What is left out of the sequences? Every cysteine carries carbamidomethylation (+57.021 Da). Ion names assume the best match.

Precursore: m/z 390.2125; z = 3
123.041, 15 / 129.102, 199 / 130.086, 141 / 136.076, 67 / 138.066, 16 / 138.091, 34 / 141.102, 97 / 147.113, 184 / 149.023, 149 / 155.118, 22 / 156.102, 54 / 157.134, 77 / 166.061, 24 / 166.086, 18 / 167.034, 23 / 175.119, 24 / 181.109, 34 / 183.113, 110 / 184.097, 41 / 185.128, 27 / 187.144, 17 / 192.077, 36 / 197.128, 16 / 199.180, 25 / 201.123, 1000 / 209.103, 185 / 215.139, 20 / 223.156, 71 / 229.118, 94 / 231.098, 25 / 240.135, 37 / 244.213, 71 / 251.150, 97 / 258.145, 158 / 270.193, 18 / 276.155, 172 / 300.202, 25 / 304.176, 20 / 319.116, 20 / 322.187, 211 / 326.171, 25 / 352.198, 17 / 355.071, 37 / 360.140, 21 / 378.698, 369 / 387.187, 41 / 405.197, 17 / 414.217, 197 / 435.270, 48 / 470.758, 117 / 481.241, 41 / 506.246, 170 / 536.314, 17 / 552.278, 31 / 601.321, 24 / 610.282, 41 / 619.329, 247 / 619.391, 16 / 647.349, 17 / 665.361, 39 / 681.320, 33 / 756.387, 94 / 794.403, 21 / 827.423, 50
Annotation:
y1-H2O: 129.102
y1-NH3: 130.086
y1: 147.113
int(LA-CO): 157.134
int(AH-CO): 181.109
int(LA): 185.128
int(IT-CO): 187.144
int(IT-H2O): 197.128
a2: 201.123
int(AH): 209.103
int(IT): 215.139
int(HI-CO): 223.156
b2: 229.118
int(TE): 231.098
int(HI): 251.150
y2-H2O: 258.145
y2: 276.155
int(LAH): 322.187
int(HIT): 352.198
int(TEE): 360.140
y6++: 378.698
y3-H2O: 387.187
y3: 405.197
y7++: 414.217
int(LLAH): 435.270
y8++: 470.758
int(HITE): 481.241
y4: 506.246
y5-H2O: 601.321
y5: 619.329
y6: 756.387
y7: 827.423
Matches:
* DLLAHITEEK - 99%
Modified residues: none; Molecular formula: C51H85N13O18; Matched intensity: 77%; Bonds covered: 8 of 9; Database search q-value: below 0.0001; Residues whose order the peaks leave open: D1-L2

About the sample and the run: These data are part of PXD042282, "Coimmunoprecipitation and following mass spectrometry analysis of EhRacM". The material is from Entamoeba histolytica HM-1:IMSS. Sample conditions: strain: HM-1:IMSS; material: trophozoites; genotype: HA-EhRacM overexpression; treatment: DSP crosslinking; medium: BIS medium; extract: anti-HA co-immunoprecipitation eluate. Cleaved with trypsin. MS used: Orbitrap Fusion Lumos.